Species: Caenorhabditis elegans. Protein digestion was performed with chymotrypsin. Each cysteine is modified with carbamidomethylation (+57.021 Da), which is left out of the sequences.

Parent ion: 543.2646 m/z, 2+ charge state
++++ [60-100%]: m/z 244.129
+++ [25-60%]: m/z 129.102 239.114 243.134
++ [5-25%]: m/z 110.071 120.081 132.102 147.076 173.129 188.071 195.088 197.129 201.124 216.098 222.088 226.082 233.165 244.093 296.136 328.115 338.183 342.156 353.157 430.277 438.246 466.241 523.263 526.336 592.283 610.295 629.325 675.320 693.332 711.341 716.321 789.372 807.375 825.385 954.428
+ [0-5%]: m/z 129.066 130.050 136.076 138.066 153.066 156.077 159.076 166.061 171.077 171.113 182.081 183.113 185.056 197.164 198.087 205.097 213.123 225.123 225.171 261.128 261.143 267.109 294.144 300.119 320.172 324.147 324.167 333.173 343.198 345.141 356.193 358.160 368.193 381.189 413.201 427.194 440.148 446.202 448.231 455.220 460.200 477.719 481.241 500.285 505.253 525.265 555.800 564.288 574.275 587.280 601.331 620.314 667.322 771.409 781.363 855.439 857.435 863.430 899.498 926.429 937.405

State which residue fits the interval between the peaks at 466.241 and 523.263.
The difference is 57.022, which corresponds to glycine (G), residue mass 57.021.

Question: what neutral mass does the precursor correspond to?
Computed: 1084.515 Da. Method: (m/z − 1.00728) × 2.

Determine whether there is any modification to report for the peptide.
Modifications to report: none.

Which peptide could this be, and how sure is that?
* THGGLGSTNEL	99%

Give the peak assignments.
243.134 y2-H2O
239.114 b2
523.263 b6
825.385 b9
132.102 y1
466.241 b5
610.295 b7
110.071 Imm-H
693.332 b8-H2O
592.283 b7-H2O
353.157 b4
438.246 a5
954.428 b10
296.136 b3
807.375 b9-H2O
711.341 b8
505.253 b6-H2O
413.201 b9²⁺
345.141 internal-TNE
261.143 y2
937.405 b10-NH3
477.719 b10²⁺
448.231 b5-H2O
358.160 y3-NH3
926.429 a10

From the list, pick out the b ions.
b2, b3, b4, b5, b6, b7, b8, b9 and b10.

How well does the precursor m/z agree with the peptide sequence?
The error is -0.2 ppm relative to the theoretical m/z of 543.2647.

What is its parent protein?
UDP-glucuronosyltransferase (ugt-66, Q9GYR7), residues 373 to 383; the same sequence is also encoded elsewhere (other genes: 4).

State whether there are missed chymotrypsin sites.
Missed after L5; count 1.